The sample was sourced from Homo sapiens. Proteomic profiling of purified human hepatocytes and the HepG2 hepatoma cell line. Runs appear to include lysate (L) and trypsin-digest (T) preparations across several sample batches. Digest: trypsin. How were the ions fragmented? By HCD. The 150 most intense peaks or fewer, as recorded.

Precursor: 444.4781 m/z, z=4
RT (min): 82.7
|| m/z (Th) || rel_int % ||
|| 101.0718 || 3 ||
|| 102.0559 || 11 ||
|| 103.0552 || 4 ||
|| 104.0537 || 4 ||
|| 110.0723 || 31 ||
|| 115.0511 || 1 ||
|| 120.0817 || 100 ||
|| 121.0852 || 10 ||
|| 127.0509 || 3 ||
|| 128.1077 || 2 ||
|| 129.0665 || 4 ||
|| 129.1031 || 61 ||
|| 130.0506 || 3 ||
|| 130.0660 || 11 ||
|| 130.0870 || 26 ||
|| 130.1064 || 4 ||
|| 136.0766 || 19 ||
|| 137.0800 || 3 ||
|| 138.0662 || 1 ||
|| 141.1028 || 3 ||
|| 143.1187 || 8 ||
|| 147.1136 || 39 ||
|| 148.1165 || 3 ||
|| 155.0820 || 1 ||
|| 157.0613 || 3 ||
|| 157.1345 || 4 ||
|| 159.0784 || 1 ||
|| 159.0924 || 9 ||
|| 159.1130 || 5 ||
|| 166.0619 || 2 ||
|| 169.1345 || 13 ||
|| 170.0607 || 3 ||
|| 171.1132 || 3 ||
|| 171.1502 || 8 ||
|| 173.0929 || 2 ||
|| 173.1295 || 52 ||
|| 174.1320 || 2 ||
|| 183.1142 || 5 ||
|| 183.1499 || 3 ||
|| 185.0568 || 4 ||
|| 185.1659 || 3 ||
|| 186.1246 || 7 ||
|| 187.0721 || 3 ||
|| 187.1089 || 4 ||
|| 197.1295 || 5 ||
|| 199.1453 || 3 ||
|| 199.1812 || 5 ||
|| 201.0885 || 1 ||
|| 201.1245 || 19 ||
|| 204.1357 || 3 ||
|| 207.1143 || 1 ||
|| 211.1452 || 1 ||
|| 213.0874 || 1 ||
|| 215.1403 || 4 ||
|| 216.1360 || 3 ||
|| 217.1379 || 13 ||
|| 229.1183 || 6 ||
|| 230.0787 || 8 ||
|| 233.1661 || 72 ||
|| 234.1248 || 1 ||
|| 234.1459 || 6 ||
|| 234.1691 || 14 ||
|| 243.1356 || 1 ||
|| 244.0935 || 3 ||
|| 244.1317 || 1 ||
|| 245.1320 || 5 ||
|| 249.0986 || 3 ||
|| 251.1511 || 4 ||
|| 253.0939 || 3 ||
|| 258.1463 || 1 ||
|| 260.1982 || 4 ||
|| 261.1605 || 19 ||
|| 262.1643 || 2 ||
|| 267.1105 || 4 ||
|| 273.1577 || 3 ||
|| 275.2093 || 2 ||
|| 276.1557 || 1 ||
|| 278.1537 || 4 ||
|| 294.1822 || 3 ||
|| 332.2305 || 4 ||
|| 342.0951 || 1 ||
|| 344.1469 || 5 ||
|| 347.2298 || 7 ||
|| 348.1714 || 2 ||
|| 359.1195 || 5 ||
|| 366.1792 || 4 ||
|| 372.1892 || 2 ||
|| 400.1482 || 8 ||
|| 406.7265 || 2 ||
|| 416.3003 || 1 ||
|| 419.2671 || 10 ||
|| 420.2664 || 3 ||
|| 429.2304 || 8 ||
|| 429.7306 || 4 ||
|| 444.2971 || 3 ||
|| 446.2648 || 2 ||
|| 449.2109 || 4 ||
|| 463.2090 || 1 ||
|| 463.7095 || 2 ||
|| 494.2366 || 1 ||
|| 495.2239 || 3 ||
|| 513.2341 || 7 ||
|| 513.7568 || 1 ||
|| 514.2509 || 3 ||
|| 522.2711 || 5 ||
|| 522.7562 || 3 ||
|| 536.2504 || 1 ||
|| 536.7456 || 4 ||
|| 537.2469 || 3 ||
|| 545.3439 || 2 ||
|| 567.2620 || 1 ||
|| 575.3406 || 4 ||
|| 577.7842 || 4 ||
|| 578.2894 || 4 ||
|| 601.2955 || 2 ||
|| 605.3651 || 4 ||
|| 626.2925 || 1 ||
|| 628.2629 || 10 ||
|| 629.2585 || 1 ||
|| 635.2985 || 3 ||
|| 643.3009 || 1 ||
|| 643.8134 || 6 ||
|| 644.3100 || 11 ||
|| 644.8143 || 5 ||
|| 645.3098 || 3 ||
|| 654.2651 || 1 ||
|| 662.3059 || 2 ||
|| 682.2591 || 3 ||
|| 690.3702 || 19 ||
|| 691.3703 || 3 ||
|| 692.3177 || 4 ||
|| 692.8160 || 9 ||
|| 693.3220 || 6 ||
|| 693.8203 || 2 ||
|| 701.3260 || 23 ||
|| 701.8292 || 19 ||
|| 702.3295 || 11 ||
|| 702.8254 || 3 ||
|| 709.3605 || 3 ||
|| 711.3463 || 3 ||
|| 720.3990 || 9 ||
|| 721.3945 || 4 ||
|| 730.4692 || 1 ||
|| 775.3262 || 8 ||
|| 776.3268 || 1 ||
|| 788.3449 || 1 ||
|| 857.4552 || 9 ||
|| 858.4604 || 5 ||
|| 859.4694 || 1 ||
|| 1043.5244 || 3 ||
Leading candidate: IFIN(deam)NEWHDSVSGKK [0.70]; alternatively IFINN(deam)EWHDSVSGKK [0.25]
These differ only in where the modification sits.
Organism: Homo sapiens; Precursor neutral mass: 1773.883 Da
Fragment annotation (best match):
147.1136  y1
275.2093  y2
332.2305  y3
419.2671  y4
605.3651  y6
720.3990  y7
857.4552  y8
429.2304  y8++
1043.5244  y9
522.2711  y9++
643.8134  y11++
701.3260  y12++
261.1605  b2
129.1031  y1-H2O
130.0870  y1-NH3
294.1822  y6-H2O++
513.7568  y9-NH3++
577.7842  y10-H2O++
635.2985  y11-NH3++
692.3177  y12-H2O++
692.8160  y12-NH3++
233.1661  a2
159.1130  int. SV-CO
186.1246  int. GK
187.1089  int. SV
201.1245  int. IN(deam)-CO
229.1183  int. IN(deam)
230.0787  int. N(deam)N
244.0935  int. NE
244.1317  int. VSG
253.0939  int. HD
273.1577  int. SGK
359.1195  int. N(deam)NE
102.0559  immonium E
110.0723  immonium H
120.0817  immonium F
159.0924  immonium W
121.0852  immonium F 13C
148.1165  y1 13C
234.1691  a2 13C
262.1643  b2 13C
420.2664  y4 13C
429.7306  y8++ 13C
578.2894  y10-H2O++ 13C
693.3220  y12-NH3++ 13C
693.8203  y12-NH3++ 13C2
701.8292  y12++ 13C
702.3295  y12++ 13C2
702.8254  y12++ 13C3
858.4604  y8 13C
859.4694  y8 13C2